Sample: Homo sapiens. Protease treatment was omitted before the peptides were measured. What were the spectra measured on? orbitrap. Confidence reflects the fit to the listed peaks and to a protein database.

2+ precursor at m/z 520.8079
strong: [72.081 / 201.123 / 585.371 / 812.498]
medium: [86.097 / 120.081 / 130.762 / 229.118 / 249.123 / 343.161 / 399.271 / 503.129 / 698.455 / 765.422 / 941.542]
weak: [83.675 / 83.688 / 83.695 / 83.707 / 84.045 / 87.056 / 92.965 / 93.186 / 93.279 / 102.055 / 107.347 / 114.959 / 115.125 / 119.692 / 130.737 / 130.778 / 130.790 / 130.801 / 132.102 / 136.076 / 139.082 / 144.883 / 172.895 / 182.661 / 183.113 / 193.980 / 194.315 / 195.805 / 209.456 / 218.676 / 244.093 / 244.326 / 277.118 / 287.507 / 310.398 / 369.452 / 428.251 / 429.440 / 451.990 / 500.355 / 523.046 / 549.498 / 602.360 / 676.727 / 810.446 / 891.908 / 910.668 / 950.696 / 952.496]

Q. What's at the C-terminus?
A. L/I = leucine or isoleucine.

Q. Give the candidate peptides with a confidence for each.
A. VENLPRTVI (confidence 99%)

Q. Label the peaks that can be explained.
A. 132.10 is y1 +I, 585.37 is y5, 698.46 is y6 +L, 812.50 is y7 +N, 941.54 is y8 +E, 229.12 is b2 +VE, 343.16 is b3 +N, 810.45 is b7, 201.12 is a2, 244.09 is internal-EN, 72.08 is imm V, 84.05 is imm E-H2O, 86.10 is imm L/I, 87.06 is imm N, 102.06 is imm E

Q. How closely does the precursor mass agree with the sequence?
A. Theory gives m/z 520.8086; the error is then -1.3 ppm.

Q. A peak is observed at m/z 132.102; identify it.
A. At m/z 132.102: y1, corresponding to the last residue (I), charge 1+.

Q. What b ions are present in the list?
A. b2, b3 and b7.